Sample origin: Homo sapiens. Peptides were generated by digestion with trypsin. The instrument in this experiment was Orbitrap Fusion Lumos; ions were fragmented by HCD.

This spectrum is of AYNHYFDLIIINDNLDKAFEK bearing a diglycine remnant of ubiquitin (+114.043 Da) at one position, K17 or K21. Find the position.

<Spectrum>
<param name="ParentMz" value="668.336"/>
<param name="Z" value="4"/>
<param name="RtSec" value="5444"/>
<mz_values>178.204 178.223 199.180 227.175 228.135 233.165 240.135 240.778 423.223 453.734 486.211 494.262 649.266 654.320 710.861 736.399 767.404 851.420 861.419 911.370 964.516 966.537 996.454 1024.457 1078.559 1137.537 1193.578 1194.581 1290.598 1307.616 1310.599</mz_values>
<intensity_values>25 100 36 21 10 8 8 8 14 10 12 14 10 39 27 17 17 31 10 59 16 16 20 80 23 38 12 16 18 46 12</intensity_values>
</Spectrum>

AYNHYFDLIIINDNLDK(gg)AFEK, with K17 as the site. Agreement with y3 at 423.223 and y4 at 494.262 is found for K17 but not for K21.

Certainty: 99%
Labelled peaks: {"b8": 1024.46, "b7": 911.37, "y10": 1307.62, "y10^2+": 654.32, "b9": 1137.54, "int. LI-CO": 199.18, "y6": 851.42, "y11^2+": 710.86, "y8": 1078.56, "int. LI": 227.18, "a8": 996.45, "y10-NH3": 1290.60, "y12^2+": 767.40, "y5": 736.40, "y7": 964.52, "y9 M+1": 1194.58, "y4": 494.26, "y3": 423.22, "y9": 1193.58, "b4": 486.21, "b5": 649.27, "int. IN": 228.14}